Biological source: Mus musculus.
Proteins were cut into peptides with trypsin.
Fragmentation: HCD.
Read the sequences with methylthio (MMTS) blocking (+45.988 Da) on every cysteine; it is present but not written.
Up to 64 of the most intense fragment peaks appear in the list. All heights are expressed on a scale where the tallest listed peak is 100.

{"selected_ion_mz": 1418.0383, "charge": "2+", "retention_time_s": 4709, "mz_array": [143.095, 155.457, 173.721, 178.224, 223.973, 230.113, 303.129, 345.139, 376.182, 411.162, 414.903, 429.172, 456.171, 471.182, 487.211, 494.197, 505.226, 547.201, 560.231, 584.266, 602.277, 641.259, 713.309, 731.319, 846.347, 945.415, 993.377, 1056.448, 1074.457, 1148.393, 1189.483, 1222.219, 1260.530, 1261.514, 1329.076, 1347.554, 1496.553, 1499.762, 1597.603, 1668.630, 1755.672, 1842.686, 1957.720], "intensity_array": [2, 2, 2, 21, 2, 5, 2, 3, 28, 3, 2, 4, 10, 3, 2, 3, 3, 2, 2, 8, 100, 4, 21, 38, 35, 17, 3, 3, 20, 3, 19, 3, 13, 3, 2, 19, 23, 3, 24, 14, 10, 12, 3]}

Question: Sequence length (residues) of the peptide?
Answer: It has 29 residues.

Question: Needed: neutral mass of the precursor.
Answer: 2834.062 Da, obtained as 2 × (m/z − 1.00728).

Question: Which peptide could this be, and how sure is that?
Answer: GSSSGATQDSDSSATCSADEVDEPEGGDK
Reliability: confident, 99%
Competing matches: none close

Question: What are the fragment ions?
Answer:
- TQ internal, 230.11
- SSGA internal, 303.13
- TQD internal, 345.14
- y4, 376.18
- b6-H2O, 429.17
- PEGGD internal, 456.17
- y5-H2O, 487.21
- y5, 505.23
- y6-H2O, 584.27
- y6, 602.28
- y7-H2O, 713.31
- y7, 731.32
- y8, 846.35
- y9, 945.42
- b11, 993.38
- y10-H2O, 1056.45
- y10, 1074.46
- y11, 1189.48
- y12, 1260.53
- y13, 1347.55
- y14, 1496.55
- y15, 1597.60
- y16, 1668.63
- y17, 1755.67
- y18, 1842.69
- y19, 1957.72

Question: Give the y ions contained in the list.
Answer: y4, y5, y6, y7, y8, y9, y10, y11, y12, y13, y14, y15, y16, y17, y18 and y19.

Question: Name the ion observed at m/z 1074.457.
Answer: The peak at m/z 1074.457 is the ion y10, which here means the last 10 residues (EVDEPEGGDK), charge 1+.